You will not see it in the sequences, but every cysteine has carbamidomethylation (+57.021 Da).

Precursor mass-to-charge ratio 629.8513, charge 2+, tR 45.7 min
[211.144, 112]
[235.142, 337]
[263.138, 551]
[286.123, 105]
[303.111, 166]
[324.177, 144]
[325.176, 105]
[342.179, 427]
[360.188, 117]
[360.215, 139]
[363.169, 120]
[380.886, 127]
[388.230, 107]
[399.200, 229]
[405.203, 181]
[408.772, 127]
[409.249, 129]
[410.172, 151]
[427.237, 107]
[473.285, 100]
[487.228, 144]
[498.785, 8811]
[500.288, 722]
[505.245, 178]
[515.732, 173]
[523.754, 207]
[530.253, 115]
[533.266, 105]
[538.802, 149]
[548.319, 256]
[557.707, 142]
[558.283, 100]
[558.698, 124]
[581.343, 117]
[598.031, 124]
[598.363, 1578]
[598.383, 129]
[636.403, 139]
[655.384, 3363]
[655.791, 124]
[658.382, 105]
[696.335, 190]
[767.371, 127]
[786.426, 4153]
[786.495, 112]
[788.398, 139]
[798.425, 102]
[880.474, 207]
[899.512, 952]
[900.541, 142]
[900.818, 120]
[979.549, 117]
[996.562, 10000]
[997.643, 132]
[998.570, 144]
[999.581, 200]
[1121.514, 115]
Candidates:
* YVPLMGPLNVR | very strong
Modifications: none; Monoisotopic mass: 1257.6904 Da; Matched intensity: 83%; Measured neutral mass: 1257.688 Da; Cleavage: one end was not made by the enzyme
Marked peaks: 388.230 y3 | 598.363 y5 | 655.384 y6 | 786.426 y7 | 899.512 y8 | 996.562 y9 | 498.785 y9++ | 548.319 y10++ | 263.138 b2 | 360.188 b3 | 581.343 y5-NH3 | 342.179 b3-H2O | 235.142 a2 | 211.144 int(PL) | 286.123 int(MGP)

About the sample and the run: Material from Caulobacter vibrioides NA1000 was analysed. Conditions of this sample: strain: NA1000; medium: PYE. Proteolysis was carried out with trypsin. The mass spectrometer used for acquisition was timsTOF Pro.